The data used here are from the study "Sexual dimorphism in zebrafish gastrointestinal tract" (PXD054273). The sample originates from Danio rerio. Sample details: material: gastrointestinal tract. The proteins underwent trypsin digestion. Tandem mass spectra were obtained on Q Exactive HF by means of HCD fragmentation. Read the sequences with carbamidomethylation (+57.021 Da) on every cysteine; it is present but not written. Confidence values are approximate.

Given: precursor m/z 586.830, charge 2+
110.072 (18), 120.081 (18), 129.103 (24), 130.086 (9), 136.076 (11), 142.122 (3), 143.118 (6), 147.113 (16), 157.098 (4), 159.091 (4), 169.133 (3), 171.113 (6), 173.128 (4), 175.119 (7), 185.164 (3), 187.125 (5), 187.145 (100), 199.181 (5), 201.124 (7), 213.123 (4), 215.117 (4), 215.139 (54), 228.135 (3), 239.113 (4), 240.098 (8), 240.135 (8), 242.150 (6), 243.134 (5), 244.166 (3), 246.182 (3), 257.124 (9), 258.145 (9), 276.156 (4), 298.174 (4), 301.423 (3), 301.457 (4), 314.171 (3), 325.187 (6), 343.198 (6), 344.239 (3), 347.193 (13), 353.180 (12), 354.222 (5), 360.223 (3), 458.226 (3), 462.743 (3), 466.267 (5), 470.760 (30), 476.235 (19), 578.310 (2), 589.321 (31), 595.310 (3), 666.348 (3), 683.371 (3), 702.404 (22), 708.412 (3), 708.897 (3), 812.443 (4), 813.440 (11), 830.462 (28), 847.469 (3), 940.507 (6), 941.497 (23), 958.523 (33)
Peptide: TLQQILEAEK, confident
Modified residues: none
Elemental formula: C51H89N13O18
Calculated monoisotopic mass: 1171.6449 Da
Matched intensity: 70%
Backbone bonds with an ion: 8 of 9
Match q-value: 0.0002
Protein: Glycolipid transfer protein (gltp, A2BG43)
Position in protein: 69-78
Protein's organism: Danio rerio
Precursor neutral mass: 1171.645 Da
Residues the ladder does not order: T1-L2
Assignments: y1-H2O 129.10; y1-NH3 130.09; y1 147.11; a2 187.15; b2 215.14; LQ internal 242.15; LE internal 243.13; QQ internal 257.12; y2-H2O 258.15; y2 276.16; LEA internal 314.17; b3-H2O 325.19; b3 343.20; y3 347.19; y4-H2O 458.23; y8-H2O 2+ 470.76; y4 476.24; y5 589.32; y6 702.40; y7-NH3 813.44; y7 830.46; y8-H2O 940.51; y8-NH3 941.50; y8 958.52